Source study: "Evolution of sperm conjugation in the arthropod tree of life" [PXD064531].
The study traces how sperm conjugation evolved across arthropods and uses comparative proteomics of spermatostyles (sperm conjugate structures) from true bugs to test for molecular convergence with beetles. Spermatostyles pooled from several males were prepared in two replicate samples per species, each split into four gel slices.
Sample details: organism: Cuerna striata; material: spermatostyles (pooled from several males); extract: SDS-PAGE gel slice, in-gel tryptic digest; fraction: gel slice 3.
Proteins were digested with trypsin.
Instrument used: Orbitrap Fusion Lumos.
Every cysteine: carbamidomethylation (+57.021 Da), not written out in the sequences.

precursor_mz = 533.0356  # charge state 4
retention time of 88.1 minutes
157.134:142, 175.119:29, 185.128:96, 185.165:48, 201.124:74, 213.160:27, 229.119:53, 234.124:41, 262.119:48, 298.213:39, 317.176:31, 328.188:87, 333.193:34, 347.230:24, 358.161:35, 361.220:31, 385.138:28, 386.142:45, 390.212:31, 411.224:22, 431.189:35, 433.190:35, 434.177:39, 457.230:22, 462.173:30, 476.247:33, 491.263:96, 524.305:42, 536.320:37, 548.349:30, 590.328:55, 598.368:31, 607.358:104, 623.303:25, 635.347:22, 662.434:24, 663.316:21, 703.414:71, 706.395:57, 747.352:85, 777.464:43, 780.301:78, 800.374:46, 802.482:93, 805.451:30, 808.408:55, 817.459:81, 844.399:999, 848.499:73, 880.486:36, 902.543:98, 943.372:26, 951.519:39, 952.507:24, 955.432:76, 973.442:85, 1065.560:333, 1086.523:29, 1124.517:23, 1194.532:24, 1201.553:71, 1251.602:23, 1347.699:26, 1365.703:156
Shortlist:
#1 NFNFIKPN[Deamidated]DHVVIVTGWK, 70%
#2 NFN[Deamidated]FIKPNDHVVIVTGWK, 10%
#3 another sequence or form, 20%
Positional isomers that this scan does not fully resolve.
Peak annotations (best match):
* 234.124 = a2
* 262.119 = b2
* 333.193 = y2
* 390.212 = y3
* 476.247 = b12^3+
* 491.263 = y4
* 590.328 = y5
* 703.414 = y6
* 802.482 = y7
* 1347.699 = y12-H2O
* 1365.703 = y12